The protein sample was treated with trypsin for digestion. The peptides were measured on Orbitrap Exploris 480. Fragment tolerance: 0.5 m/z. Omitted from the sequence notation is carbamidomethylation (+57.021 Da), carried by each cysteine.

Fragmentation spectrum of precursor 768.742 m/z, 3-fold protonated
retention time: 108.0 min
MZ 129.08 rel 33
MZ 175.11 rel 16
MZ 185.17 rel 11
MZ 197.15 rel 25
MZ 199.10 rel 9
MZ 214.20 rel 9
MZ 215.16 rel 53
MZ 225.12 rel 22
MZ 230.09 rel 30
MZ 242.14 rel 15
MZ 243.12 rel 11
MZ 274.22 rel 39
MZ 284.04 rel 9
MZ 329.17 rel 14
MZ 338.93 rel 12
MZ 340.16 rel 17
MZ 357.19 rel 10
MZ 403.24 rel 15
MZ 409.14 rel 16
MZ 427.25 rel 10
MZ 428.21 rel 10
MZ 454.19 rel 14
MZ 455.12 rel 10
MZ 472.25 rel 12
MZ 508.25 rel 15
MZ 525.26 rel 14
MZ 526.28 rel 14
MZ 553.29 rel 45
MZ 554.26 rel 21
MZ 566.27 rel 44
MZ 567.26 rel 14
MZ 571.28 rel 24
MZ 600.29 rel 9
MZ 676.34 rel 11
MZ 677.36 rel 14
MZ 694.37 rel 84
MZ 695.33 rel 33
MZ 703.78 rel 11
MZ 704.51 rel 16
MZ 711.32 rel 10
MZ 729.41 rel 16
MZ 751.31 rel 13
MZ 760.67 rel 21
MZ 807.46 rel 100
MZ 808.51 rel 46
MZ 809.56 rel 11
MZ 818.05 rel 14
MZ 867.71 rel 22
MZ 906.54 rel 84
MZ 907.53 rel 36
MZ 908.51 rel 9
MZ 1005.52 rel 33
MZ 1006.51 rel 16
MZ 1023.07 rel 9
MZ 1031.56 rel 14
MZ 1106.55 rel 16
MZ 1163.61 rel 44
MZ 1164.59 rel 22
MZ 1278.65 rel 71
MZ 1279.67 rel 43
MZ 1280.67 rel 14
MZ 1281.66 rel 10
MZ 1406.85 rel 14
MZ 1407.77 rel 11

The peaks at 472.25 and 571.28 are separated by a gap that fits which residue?
Observed 99.03, residue mass 99.07, matched to valine (V).

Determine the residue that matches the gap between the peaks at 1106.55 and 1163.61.
For a gap of 57.06, the match is glycine (G), with residue mass 57.02.

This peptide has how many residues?
Residue count: 20.

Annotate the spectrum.
y(1)+ 175.11
a(2)+ 215.16
b(2)-H2O+ 225.12
y(2)+ 274.22
b(3)-H2O+ 340.16
y(3)+ 403.24
b(4)-H2O+ 454.19
b(4)+ 472.25
b(5)-H2O+ 553.29
y(4)+ 566.27
y(4)+ M+1 567.26
b(5)+ 571.28
b(11)++ 600.29
y(5)-H2O+ 676.34
y(5)-NH3+ 677.36
y(5)+ 694.37
y(5)+ M+1 695.33
y(12)++ 703.78
y(13)++ 760.67
y(6)+ 807.46
y(6)+ M+1 808.51
y(14)++ 818.05
y(15)++ 867.71
y(7)+ 906.54
y(7)+ M+1 907.53
y(8)+ 1005.52
y(8)+ M+1 1006.51
y(18)++ 1031.56
y(9)+ 1106.55
y(10)+ 1163.61
y(10)+ M+1 1164.59
y(11)+ 1278.65
y(11)+ M+1 1279.67
y(12)+ 1406.85
y(12)+ M+1 1407.77

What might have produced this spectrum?
ELDNVVDLKDGTVVLQYEVR
Probability: 0.99
Other possibilities: nothing close

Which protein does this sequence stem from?
Calnexin (A0A3Q7FU78), residues 315 to 334 (not unique: other genes encoding it, 1).